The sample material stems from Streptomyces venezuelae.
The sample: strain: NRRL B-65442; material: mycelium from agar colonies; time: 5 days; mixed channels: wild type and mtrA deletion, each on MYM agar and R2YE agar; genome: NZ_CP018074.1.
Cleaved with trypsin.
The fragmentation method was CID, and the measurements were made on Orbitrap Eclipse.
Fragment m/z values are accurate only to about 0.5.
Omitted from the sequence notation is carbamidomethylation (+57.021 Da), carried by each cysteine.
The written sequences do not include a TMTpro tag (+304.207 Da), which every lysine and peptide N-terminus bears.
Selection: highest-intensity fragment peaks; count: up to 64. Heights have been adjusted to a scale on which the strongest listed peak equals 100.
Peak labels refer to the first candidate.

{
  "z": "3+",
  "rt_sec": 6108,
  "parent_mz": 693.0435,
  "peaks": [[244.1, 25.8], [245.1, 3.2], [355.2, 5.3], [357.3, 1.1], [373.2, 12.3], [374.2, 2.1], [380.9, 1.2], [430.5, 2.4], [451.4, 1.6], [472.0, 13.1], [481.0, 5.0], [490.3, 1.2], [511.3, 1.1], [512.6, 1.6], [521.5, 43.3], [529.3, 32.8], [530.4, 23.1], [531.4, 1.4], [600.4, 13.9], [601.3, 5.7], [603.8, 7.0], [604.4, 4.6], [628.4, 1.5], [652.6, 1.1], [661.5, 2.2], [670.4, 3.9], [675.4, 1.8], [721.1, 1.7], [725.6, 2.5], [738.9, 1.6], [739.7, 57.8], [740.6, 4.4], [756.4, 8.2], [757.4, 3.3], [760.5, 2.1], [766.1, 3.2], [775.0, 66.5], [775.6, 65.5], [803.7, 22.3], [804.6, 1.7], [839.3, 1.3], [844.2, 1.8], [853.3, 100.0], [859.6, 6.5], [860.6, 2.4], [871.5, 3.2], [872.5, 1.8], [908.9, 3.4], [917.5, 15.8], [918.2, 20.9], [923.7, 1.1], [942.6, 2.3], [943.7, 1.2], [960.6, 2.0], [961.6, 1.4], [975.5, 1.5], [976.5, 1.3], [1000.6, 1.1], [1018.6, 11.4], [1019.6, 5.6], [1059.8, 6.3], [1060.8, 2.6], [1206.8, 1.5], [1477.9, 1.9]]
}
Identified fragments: y2 (244.1), y3-18 (355.2), y3 (373.2), y3 13C (374.2), b7-18^2 (472.0), b7^2 (481.0), y5 (529.3), y6 (600.4), y6 13C (601.3), b9^2 (603.8), a3 (604.4), b12^2 (739.7), y8 (756.4), y8 13C (757.4), b5 (760.5), b13-18^2 (766.1), b13^2 (775.0), b14^2 (803.7), b15^2 (853.3), b6 (859.6), b6 13C (860.6), y9 (871.5), y9 13C (872.5), b16^2 (917.5), b7-18 (942.6), b7-18 13C (943.7), b7 (960.6), b7 13C (961.6), y10 (1018.6), y10 13C (1019.6), b8 (1059.8), b8 13C (1060.8), b9 (1206.8)
Peptide matches:
1) VLDGAVTVFDGVAGVEPQ [near certain, 99%]
Calculated monoisotopic mass: 2076.1064 Da
Precursor mass error: +1.1 ppm
Backbone bonds with an ion: 11 of 17
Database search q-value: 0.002
Source protein: Elongation factor G (fusA, A0A5P2D618)
Residues: 103-120
Species: Streptomyces venezuelae
Precursor neutral mass: 2076.109 Da